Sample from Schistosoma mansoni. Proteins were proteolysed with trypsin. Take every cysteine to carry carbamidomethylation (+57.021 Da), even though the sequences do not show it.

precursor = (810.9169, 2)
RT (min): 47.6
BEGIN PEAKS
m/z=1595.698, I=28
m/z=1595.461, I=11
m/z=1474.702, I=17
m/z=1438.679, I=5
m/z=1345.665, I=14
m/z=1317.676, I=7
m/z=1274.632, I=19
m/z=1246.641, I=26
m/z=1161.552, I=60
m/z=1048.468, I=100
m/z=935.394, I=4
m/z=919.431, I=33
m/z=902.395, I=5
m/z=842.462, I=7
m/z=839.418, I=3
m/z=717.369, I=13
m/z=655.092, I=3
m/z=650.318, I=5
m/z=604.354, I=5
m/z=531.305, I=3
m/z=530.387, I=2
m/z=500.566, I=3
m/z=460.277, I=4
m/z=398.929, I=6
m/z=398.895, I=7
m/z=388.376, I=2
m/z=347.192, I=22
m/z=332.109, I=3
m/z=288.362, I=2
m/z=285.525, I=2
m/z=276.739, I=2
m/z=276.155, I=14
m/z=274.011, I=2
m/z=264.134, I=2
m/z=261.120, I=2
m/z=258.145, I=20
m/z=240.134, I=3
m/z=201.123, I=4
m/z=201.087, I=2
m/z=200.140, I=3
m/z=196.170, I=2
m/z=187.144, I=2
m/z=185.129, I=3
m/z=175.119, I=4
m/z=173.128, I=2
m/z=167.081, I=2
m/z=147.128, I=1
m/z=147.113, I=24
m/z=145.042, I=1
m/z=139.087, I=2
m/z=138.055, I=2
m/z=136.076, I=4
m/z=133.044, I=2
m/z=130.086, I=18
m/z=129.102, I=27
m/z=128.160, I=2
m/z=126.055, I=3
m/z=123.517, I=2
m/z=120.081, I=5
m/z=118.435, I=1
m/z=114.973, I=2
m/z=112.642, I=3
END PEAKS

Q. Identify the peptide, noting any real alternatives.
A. RNIFGESDELIAEK
Certainty: 99%
Also possible: none

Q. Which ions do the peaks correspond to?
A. b9 = 1048.468, b10 = 1161.552, b8 = 919.431, y1-H2O = 129.102, a11 = 1246.641, y1 = 147.113, y3 = 347.192, y2-H2O = 258.145, b11 = 1274.632, y1-NH3 = 130.086, b13 = 1474.702, y2 = 276.155, b12 = 1345.665, b6 = 717.369, a12 = 1317.676, b8-NH3 = 902.395, Imm-F = 120.081, y4 = 460.277, IA internal = 185.129, b4 = 531.305, ESD internal = 332.109, AE internal = 201.087

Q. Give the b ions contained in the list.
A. b4, b6, b8, b9, b10, b11, b12 and b13.

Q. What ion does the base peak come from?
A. The peak at m/z 1048.468 is the ion b9, which here means the first 9 residues (RNIFGESDE), charge 1+.